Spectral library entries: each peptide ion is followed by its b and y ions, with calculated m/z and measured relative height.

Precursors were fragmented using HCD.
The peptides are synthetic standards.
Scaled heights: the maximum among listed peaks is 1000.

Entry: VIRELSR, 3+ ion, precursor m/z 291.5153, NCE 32
* (175.119 350) = y1
* (262.151 220) = y2
* (330.693 360) = y5++
* (375.235 170) = y3
* (387.235 1000) = y6++
* (504.278 500) = y4

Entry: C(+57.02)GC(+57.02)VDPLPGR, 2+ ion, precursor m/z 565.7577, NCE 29
* (175.119 20) = y1
* (218.059 120) = b2
* (232.140 30) = y2
* (270.169 10) = y5++
* (329.193 340) = y3
* (378.090 410) = b3
* (442.277 30) = y4
* (457.232 20) = y8++
* (477.158 50) = b4
* (539.330 1000) = y5
* (592.185 120) = b5
* (654.357 300) = y6
* (753.425 160) = y7
* (802.322 70) = b7
* (913.456 90) = y8
* (970.477 60) = y9

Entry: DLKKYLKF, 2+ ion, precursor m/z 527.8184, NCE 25
* (166.086 80) = y1
* (229.118 40) = b2
* (294.181 80) = y2
* (357.213 10) = b3
* (407.265 10) = y3
* (413.763 150) = y6++
* (445.279 1000) = b7++
* (470.305 450) = y7++
* (485.308 20) = b4
* (570.329 50) = y4
* (648.372 30) = b5
* (698.424 120) = y5
* (761.456 110) = b6
* (826.519 100) = y6
* (889.551 30) = b7

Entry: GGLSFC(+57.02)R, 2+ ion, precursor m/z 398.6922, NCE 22
* (115.050 30) = b2
* (175.119 40) = y1
* (228.134 130) = b3
* (285.129 30) = y4++
* (315.166 60) = b4
* (335.150 80) = y2
* (341.671 120) = y5++
* (482.218 340) = y3
* (569.250 1000) = y4
* (682.334 60) = y5

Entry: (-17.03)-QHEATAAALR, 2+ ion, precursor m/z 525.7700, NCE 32
* (175.119 140) = y1
* (249.098 1000) = b2
* (288.203 50) = y2
* (359.240 110) = y3
* (378.141 640) = b3
* (430.277 200) = y4
* (449.178 280) = b4
* (470.254 90) = y9++
* (501.314 400) = y5
* (550.226 90) = b5
* (602.362 510) = y6
* (621.263 30) = b6
* (673.399 530) = y7
* (692.300 40) = b7
* (763.337 20) = b8
* (802.442 450) = y8

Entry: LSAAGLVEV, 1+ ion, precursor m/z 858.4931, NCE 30
* (118.086 70) = y1
* (201.123 127) = b2
* (247.129 99) = y2
* (272.160 99) = b3
* (343.198 127) = b4
* (346.197 99) = y3
* (400.219 1000) = b5
* (513.303 718) = b6
* (612.372 253) = b7
* (741.414 99) = b8

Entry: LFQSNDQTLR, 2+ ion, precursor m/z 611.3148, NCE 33
* (175.119 170) = y1
* (261.160 250) = b2
* (288.203 90) = y2
* (389.218 20) = b3
* (476.250 10) = b4
* (481.239 60) = y8++
* (517.309 240) = y4
* (554.773 50) = y9++
* (632.336 140) = y5
* (746.379 240) = y6
* (833.411 1000) = y7
* (961.470 710) = y8
* (1108.538 90) = y9